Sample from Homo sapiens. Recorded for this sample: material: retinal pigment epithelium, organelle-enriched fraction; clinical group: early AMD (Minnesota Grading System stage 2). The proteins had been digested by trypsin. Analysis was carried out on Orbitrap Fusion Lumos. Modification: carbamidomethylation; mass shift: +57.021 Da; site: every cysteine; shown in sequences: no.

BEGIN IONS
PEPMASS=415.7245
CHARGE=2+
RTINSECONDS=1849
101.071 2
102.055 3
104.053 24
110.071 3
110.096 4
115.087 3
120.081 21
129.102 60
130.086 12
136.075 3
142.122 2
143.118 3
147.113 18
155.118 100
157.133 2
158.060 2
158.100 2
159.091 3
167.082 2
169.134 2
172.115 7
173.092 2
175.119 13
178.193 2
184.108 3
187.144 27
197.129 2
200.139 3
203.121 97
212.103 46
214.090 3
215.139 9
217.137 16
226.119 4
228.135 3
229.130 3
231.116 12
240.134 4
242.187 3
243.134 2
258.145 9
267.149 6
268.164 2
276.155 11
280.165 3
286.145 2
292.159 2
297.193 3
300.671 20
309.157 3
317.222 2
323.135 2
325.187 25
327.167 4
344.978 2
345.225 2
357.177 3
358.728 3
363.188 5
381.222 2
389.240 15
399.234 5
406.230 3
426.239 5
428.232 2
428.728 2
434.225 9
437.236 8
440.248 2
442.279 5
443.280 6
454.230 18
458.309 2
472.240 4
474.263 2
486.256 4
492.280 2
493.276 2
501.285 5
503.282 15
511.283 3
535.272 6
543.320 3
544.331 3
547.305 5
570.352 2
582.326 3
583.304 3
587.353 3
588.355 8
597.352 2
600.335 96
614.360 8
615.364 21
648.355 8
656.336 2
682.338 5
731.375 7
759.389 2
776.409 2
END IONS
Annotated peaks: 147.113 [y1] | 276.155 [y2] | 389.240 [y3] | 503.282 [y4] | 600.335 [y5] | 300.671 [y5^2] | 731.375 [y6] | 231.116 [b2] | 129.102 [y1-18] | 130.086 [y1-17] | 258.145 [y2-18] | 486.256 [y4-17] | 582.326 [y5-18] | 583.304 [y5-17] | 292.159 [y5-17^2] | 203.121 [a2] | 325.187 [internal-PNI] | 357.177 [internal-NIE] | 454.230 [internal-PNIE] | 102.055 [imm E] | 104.053 [imm M]
Best hit: VMPNIEK (very high, 99%)
Calculated mass: 829.4368 Da
Matched intensity: 48%
Bonds covered: 6 of 6
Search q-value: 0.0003
From protein: Autotaxin (ENPP2, Q13822)
Residues: 185-191
Measured neutral mass: 829.434 Da
Looks chimeric with: MIKPQTLASEK, 3+, precursor 415.90. Ions: 363.188 [y3] | 434.225 [y4] | 547.305 [y5] | 648.355 [y6] | 776.409 [y7]